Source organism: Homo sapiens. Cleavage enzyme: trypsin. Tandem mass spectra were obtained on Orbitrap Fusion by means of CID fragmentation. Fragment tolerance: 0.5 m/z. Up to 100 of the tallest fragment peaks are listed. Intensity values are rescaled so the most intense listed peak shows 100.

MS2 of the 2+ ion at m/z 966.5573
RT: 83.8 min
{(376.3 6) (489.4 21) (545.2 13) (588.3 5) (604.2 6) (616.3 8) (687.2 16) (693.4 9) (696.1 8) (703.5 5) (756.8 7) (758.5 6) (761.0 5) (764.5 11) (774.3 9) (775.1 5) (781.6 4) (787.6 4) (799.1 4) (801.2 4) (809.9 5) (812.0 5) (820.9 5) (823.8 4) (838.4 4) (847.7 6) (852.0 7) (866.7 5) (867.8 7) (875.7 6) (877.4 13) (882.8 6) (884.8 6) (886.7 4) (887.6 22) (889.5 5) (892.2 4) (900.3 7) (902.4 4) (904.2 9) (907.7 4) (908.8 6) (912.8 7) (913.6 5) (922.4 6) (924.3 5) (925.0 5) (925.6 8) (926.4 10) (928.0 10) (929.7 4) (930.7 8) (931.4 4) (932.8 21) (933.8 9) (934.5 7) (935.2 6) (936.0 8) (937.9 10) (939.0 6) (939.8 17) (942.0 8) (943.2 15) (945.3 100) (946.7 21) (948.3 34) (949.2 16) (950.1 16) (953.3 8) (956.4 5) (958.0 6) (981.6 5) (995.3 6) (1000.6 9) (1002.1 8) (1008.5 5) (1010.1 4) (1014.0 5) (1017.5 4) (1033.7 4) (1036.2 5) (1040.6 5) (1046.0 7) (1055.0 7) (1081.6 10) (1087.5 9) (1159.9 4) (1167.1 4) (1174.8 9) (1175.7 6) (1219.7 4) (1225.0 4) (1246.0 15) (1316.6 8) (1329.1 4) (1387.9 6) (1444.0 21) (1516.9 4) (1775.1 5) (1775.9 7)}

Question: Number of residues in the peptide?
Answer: Number of residues: 14.

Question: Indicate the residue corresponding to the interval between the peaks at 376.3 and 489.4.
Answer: Between the peaks lies a gap of 113.1, matching leucine or isoleucine (L/I), for which the residue mass is 113.1.

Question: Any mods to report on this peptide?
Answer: Yes, list a TMT 6/10/11-plex tag on the N-terminus, acetylation on K11 and a TMT 6/10/11-plex tag on K14.

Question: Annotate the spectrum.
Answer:
887.6 → b7
932.8 → y6
1444.0 → b12
489.4 → y2
687.2 → b5
1246.0 → y9
545.2 → b3
774.3 → y4
1000.6 → b8
933.8 → y6 M+1
1174.8 → y8
1087.5 → b9
616.3 → b4
1387.9 → y11
758.5 → b6
1175.7 → y8 M+1
376.3 → y1
1516.9 → y12

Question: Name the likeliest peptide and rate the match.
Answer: (tmt)-SVEAAAELSAK(ac)DLK(tmt) - 0.99

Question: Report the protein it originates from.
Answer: Parathymosin (PTMS, P20962), residues 5 to 18.

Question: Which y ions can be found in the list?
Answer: y1, y2, y4, y6, y8, y9, y11 and y12.